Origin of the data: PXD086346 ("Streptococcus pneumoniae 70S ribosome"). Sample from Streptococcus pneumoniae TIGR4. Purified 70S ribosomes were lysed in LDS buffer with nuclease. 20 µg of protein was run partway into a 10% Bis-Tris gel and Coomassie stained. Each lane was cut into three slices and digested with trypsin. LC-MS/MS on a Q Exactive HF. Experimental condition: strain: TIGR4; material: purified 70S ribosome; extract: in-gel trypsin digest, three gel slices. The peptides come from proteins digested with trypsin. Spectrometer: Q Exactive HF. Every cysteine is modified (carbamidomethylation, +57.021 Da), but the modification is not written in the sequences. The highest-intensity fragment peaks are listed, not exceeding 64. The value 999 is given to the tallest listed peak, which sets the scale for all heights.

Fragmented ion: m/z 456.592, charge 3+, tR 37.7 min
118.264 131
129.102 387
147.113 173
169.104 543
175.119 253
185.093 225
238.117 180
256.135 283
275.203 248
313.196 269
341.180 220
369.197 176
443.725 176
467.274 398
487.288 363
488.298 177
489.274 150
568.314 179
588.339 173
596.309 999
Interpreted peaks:
596.309 b6
467.274 b5
129.102 y1-H2O
487.288 y4
313.196 b3
275.203 y2
341.180 int. PDK
147.113 y1
588.339 y5
Likeliest peptide: RGVPGELATPDKK, 0.99
Mods: none | Chemical formula: C59H102N18O19 | Matched intensity: 57% | Bonds covered: 7 of 12 | Neutral mass: 1366.754 Da